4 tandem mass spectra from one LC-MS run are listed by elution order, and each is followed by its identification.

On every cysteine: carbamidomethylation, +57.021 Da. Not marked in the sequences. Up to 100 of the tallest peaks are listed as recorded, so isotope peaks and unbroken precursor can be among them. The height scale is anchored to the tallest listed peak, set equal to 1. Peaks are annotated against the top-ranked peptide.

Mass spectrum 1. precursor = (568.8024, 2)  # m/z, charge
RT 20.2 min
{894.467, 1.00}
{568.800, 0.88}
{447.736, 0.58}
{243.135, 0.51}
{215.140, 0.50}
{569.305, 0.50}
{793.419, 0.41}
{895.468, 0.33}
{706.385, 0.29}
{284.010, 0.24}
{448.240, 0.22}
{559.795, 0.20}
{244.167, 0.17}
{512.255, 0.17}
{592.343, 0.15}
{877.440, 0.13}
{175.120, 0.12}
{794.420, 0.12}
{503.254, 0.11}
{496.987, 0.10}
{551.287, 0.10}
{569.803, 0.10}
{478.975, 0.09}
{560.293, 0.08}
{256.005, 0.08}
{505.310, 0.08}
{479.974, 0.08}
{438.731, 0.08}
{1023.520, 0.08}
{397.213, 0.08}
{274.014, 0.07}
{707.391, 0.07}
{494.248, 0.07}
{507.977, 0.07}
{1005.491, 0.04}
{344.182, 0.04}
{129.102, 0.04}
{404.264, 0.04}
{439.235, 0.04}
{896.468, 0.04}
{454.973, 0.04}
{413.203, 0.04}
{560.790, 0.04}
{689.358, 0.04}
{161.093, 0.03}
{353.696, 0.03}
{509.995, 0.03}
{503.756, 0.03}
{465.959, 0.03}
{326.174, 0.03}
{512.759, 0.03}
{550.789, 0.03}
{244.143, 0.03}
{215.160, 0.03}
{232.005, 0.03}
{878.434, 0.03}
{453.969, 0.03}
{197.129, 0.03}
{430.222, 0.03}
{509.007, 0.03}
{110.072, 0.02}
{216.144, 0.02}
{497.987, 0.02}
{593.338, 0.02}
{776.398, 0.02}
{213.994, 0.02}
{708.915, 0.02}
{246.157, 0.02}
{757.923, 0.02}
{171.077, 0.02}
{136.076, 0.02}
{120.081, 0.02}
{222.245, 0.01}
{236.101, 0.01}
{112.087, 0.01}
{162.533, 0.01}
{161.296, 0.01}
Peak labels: y1 +R 175.120, y3 +TK 404.264, y4 +T 505.310, y5 +S 592.343, y6 +N 706.385, y6(2+) 353.696, y7 +S 793.419, y7(2+) 397.213, y8 +T 894.467, y8(2+) 447.736, y9(2+) +E 512.255, b2 +LE 243.135, b3 +T 344.182, y6-NH3 689.358, y7-NH3 776.398, y8-NH3 877.440, y8-H2O(2+) 438.731, y9-H2O 1005.491, y9-H2O(2+) 503.254, b3-H2O 326.174, b4-H2O 413.203, a2 215.140, parent-H2O(2+) 559.795, parent(2+) 568.800, imm. R-NH3 112.087, a2 M+1 216.144, y8-H2O(2+) M+1 439.235, y8(2+) M+1 448.240, y9-H2O(2+) M+1 503.756, y9(2+) M+1 512.759, parent-H2O(2+) M+1 560.293, parent-H2O(2+) M+2 560.790, parent(2+) M+1 569.305, parent(2+) M+2 569.803, y6 M+1 707.391, y7 M+1 794.420, y8 M+1 895.468, y8 M+2 896.468
Proposed sequence: LETSNSTTKR
Match confidence: 0.99
Runners-up: none in contention
Taxon: Homo sapiens

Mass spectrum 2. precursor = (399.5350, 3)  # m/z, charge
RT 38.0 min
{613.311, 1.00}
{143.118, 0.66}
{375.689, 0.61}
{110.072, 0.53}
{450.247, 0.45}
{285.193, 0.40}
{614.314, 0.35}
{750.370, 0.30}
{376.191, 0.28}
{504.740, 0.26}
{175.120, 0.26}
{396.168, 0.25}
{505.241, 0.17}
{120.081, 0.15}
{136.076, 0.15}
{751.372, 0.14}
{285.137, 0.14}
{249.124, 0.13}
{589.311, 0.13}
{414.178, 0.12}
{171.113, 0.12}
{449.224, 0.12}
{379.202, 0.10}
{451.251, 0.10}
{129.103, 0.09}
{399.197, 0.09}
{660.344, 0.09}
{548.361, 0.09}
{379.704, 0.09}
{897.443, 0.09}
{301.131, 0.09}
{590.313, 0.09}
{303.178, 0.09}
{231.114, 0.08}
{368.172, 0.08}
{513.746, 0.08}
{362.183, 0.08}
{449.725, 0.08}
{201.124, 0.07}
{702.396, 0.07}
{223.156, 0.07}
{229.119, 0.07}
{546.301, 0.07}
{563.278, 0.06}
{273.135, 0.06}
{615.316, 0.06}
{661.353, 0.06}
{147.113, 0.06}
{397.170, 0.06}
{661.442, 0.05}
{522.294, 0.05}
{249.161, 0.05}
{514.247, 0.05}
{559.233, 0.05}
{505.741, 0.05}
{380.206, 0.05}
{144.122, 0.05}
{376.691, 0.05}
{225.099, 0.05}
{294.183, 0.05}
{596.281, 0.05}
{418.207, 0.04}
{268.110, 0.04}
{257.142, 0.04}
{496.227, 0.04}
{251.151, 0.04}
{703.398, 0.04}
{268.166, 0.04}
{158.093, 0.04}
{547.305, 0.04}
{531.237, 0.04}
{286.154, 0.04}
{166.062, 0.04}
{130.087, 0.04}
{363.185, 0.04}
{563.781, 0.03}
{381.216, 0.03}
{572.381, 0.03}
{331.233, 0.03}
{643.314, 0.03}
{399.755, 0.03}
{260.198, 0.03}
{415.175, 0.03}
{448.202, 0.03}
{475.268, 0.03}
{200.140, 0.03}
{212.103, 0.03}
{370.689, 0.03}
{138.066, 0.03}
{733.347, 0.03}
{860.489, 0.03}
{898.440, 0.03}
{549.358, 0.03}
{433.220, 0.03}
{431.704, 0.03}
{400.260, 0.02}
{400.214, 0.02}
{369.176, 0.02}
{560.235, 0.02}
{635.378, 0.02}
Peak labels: y1 +R 175.120, y2 +Q 303.178, y3 +F 450.247, y4 +Y 613.311, y5 +H 750.370, y5(2+) 375.689, y6 +F 897.443, y6(2+) 449.224, y7(2+) +E 513.746, y8(2+) +V 563.278, b2 +AV 171.113, y1-NH3 158.093, y2-NH3 286.154, y3-NH3 433.220, y4-NH3 596.281, y5-NH3 733.347, y7-H2O(2+) 504.740, a2 143.118, internal VE-CO 201.124, internal VE 229.119, internal FH-CO 257.142, internal HY-CO 273.135, internal FH 285.137, internal HY 301.131, internal VEF 376.191, internal EFH-H2O 396.168, internal EFH 414.178, internal FHY 448.202, imm. H 110.072, imm. F 120.081, imm. Y 136.076, a2 M+1 144.122, internal EFH-H2O M+1 397.170, y6(2+) M+1 449.725, y3 M+1 451.251, y7-H2O(2+) M+1 505.241, y7-H2O(2+) M+2 505.741, y7(2+) M+1 514.247, y8(2+) M+1 563.781, y4 M+1 614.314, y4 M+2 615.316, y5 M+1 751.372, y6 M+1 898.440
Proposed sequence: AVEFHYFQR
Match confidence: 0.99
Runners-up: none in contention
Taxon: Homo sapiens

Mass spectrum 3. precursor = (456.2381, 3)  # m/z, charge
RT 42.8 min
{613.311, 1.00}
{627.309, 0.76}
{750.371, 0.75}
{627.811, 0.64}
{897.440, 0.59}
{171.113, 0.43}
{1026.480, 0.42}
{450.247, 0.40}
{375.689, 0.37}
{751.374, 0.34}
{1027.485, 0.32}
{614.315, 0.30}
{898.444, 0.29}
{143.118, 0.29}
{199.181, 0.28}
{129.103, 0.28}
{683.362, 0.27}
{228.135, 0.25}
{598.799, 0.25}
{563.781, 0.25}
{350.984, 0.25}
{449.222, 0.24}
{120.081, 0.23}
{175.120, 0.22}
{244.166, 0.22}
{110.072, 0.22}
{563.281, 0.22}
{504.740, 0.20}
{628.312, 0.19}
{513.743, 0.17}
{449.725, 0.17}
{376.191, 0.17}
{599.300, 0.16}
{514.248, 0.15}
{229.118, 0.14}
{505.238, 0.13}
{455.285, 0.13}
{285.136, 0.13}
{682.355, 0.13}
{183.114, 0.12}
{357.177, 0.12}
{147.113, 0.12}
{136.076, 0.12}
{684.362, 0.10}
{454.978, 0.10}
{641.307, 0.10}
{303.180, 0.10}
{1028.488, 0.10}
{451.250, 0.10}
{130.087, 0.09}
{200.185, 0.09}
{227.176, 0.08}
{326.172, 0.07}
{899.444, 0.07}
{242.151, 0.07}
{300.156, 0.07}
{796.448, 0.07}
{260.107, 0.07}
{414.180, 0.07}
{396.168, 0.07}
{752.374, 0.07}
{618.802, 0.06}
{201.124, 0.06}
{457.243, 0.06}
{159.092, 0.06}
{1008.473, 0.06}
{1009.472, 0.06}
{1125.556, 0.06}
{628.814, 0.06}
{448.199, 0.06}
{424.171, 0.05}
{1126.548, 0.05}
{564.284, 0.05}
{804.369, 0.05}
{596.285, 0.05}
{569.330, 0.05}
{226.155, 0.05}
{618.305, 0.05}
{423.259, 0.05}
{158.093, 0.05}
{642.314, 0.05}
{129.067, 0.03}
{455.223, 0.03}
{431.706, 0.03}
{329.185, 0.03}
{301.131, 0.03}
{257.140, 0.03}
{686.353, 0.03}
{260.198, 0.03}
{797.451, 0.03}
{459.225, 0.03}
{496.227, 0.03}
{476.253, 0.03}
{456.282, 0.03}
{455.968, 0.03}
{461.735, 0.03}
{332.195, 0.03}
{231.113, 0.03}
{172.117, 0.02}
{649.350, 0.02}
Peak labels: y1 +R 175.120, y2 +Q 303.180, y3 +F 450.247, y4 +Y 613.311, y5 +H 750.371, y5(2+) 375.689, y6 +F 897.440, y6(2+) 449.222, y7 +E 1026.480, y7(2+) 513.743, y8 +V 1125.556, y8(2+) 563.281, y9(2+) +A 598.799, y10(2+) +G 627.309, b2 +LG 171.113, b3 +A 242.151, y1-NH3 158.093, y4-NH3 596.285, y7-H2O 1008.473, y7-H2O(2+) 504.740, y10-H2O(2+) 618.305, a2 143.118, internal GA 129.067, internal VE-CO 201.124, internal GAV 228.135, internal VE 229.118, internal FH-CO 257.140, internal FH 285.136, internal AVE 300.156, internal HY 301.131, internal GAVE 357.177, internal VEF 376.191, internal EFH-H2O 396.168, internal EFH 414.180, internal FHY 448.199, imm. H 110.072, imm. F 120.081, imm. Y 136.076, b2 M+1 172.117, y6(2+) M+1 449.725, y3 M+1 451.250, y7-H2O(2+) M+1 505.238, y7(2+) M+1 514.248, y8(2+) M+1 563.781, y8(2+) M+2 564.284, y9(2+) M+1 599.300, y4 M+1 614.315, y10-H2O(2+) M+1 618.802, y10(2+) M+1 627.811, y10(2+) M+2 628.312, y10(2+) M+3 628.814, y5 M+1 751.374, y5 M+2 752.374, y6 M+1 898.444, y6 M+2 899.444, y7-H2O M+1 1009.472, y7 M+1 1027.485, y7 M+2 1028.488
Proposed sequence: LGAVEFHYFQR
Match confidence: 0.99
Runners-up: none in contention
Taxon: Homo sapiens

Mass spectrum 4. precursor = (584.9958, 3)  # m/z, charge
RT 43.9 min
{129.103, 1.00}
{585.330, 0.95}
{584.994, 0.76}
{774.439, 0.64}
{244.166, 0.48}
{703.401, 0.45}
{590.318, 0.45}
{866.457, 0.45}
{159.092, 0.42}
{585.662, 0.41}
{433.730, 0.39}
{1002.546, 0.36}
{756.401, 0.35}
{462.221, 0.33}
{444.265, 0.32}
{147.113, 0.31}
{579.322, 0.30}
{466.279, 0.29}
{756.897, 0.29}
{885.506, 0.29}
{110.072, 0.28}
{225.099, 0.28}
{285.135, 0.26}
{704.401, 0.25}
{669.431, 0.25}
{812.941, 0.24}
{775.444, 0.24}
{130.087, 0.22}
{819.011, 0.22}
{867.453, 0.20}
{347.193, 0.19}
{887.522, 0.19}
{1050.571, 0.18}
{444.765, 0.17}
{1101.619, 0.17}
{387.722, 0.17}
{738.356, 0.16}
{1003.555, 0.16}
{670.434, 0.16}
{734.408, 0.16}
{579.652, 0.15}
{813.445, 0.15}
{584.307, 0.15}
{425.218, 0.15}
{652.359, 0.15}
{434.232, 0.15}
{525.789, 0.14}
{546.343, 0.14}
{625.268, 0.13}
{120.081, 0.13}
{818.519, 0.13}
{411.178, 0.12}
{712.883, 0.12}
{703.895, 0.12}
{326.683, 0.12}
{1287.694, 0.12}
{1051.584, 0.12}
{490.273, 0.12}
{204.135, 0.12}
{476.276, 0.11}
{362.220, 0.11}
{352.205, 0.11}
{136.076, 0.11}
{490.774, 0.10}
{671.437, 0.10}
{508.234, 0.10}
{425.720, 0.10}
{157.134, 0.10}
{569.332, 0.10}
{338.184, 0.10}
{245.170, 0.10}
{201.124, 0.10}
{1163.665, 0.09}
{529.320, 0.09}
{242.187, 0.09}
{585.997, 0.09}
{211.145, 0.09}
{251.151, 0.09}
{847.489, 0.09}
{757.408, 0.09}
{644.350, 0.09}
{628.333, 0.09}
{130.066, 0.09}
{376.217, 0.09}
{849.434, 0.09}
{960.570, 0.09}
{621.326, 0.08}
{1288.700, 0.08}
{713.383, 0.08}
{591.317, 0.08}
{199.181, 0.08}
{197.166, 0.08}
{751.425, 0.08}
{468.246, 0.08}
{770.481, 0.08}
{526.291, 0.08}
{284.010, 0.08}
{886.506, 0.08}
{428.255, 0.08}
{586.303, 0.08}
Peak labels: y1 +K 147.113, y3 +AE 347.193, y4 +D 462.221, y5 +K 590.318, y6 +L 703.401, y6(2+) 352.205, y7 +A 774.439, y7(2+) 387.722, y8 +I 887.522, y8(2+) 444.265, y9 +D 1002.546, y10 +V 1101.619, y11 +W 1287.694, y11(2+) 644.350, y12(2+) +H 712.883, y13(2+) +S 756.401, y14(2+) +L 812.941, b2 +KL 242.187, b4 +SH 466.279, b5 +W 652.359, b5(2+) 326.683, b6 +V 751.425, b6(2+) 376.217, b7 +D 866.457, b7(2+) 433.730, b8(2+) +I 490.273, b9 +A 1050.571, b9(2+) 525.789, b10 +L 1163.665, y1-H2O 129.103, y1-NH3 130.087, b6-NH3 734.408, b7-NH3 849.434, b7-NH3(2+) 425.218, parent-NH3(3+) 579.322, parent(3+) 584.994, internal LS 201.124, internal SH 225.099, internal LSH 338.184, internal SHW 411.178, imm. H 110.072, imm. W 159.092, b7-NH3(2+) M+1 425.720, b7(2+) M+1 434.232, y8(2+) M+1 444.765, b8(2+) M+1 490.774, b9(2+) M+1 526.291, parent-NH3(3+) M+1 579.652, parent(3+) M+1 585.330, parent(3+) M+2 585.662, parent(3+) M+3 585.997, y5 M+1 591.317, y6 M+1 704.401, y12(2+) M+1 713.383, y13(2+) M+1 756.897, y7 M+1 775.444, y14(2+) M+1 813.445, b7 M+1 867.453, y9 M+1 1003.555, y11 M+1 1288.700
Proposed sequence: KLSHWVDIALKDAEK
Match confidence: 0.99
Runners-up: none in contention
Taxon: Homo sapiens

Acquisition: Organism: Homo sapiens. Peptide fragmentation: HCD.